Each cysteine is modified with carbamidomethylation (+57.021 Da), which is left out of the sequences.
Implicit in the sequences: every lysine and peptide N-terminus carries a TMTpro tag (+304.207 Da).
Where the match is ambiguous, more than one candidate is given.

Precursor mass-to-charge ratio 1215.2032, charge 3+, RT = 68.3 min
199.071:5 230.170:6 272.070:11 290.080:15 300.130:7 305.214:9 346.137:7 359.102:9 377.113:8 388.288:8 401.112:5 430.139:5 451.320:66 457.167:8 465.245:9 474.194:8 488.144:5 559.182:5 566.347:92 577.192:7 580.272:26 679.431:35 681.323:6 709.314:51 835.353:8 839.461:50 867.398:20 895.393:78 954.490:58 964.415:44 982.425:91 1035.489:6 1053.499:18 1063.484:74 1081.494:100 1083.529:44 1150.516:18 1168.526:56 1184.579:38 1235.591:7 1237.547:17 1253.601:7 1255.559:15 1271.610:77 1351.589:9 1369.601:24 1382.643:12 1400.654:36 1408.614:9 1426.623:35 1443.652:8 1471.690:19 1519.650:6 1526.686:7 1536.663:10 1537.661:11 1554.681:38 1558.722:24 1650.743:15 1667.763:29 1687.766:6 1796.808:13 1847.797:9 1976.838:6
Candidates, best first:
* CDEWSVSSNGQIECESAESTEDCIDK [99%]
Calculated mass: 3642.5893 Da; Precursor error: -0.4 ppm; Explained intensity: 94%; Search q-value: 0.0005
Peak assignments: 451.320 is y1+, 566.347 is y2+, 679.431 is y3+, 839.461 is y4+, 954.490 is y5+, 1083.529 is y6+, 1184.579 is y7+, 1271.610 is y8+, 1400.654 is y9+, 1471.690 is y10+, 1558.722 is y11+, 1687.766 is y12+, 1847.797 is y13+, 1976.838 is y14+, 465.245 is b1+, 580.272 is b2+, 709.314 is b3+, 895.393 is b4+, 982.425 is b5+, 1081.494 is b6+, 1168.526 is b7+, 1255.559 is b8+, 1369.601 is b9+, 1426.623 is b10+, 1554.681 is b11+, 1667.763 is b12+, 1796.808 is b13+, 1253.601 is y8-H2O+, 1382.643 is y9-H2O+, 964.415 is b5-H2O+, 1063.484 is b6-H2O+, 1150.516 is b7-H2O+, 1237.547 is b8-H2O+, 1351.589 is b9-H2O+, 1408.614 is b10-H2O+, 1536.663 is b11-H2O+, 1537.661 is b11-NH3+, 1650.743 is b12-NH3+, 681.323 is a3+, 867.398 is a4+, 1053.499 is a6+, 1526.686 is a11+, 272.070 is internal EC-H2O, 290.080 is internal EC, 300.130 is internal NGQ, 346.137 is internal SSNG, 359.102 is internal CES-H2O, 377.113 is internal CES, 305.214 is tag ion

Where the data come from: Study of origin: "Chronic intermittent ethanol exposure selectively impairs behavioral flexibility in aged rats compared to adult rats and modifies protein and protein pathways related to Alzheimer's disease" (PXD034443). Taxonomy: Rattus norvegicus. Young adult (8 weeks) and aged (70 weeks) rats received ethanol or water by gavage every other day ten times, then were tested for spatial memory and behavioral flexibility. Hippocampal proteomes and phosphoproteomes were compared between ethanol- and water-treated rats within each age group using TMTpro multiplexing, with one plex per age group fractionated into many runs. Enzyme: trypsin. Spectrometer: Q Exactive HF.